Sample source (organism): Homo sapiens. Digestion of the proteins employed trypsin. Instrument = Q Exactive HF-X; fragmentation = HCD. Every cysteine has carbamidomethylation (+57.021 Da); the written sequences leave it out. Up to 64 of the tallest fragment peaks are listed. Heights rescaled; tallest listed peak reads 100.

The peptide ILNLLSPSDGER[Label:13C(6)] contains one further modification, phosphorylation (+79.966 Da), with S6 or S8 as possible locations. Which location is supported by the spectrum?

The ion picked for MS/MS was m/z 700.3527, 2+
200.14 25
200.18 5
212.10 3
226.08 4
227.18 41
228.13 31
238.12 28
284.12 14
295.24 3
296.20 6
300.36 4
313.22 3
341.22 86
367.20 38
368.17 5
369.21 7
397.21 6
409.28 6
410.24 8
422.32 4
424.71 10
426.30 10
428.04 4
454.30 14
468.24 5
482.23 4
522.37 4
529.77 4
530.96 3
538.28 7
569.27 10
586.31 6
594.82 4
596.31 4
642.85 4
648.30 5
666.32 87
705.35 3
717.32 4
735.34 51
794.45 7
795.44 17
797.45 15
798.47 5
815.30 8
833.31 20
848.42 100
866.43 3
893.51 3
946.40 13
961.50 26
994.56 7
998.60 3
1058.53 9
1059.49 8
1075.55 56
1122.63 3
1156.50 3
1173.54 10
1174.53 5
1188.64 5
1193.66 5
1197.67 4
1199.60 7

It is on S6, making the peptide ILNLLS[Phospho]PSDGER[Label:13C(6)]. A fit to y5 at 569.27 and y6 at 666.32 is obtained with S6 and not with S8.

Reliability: firm, 99%
Assigned peaks: 200.14 -> int(LN-CO) | 227.18 -> b2 | 228.13 -> int(LN) | 313.22 -> a3 | 341.22 -> b3 | 367.20 -> y3 | 368.17 -> y7-H3PO4++ | 424.71 -> y8-H3PO4++ | 454.30 -> b4 | 482.23 -> y4 | 538.28 -> y10-H3PO4++ | 569.27 -> y5 | 594.82 -> y11-H3PO4++ | 648.30 -> y6-H2O | 666.32 -> y6 | 735.34 -> y7-H3PO4 | 815.30 -> y7-H2O | 833.31 -> y7 | 848.42 -> y8-H3PO4 | 946.40 -> y8 | 961.50 -> y9-H3PO4 | 1059.49 -> y9 | 1075.55 -> y10-H3PO4 | 1156.50 -> y10-NH3 | 1173.54 -> y10 | 1188.64 -> y11-H3PO4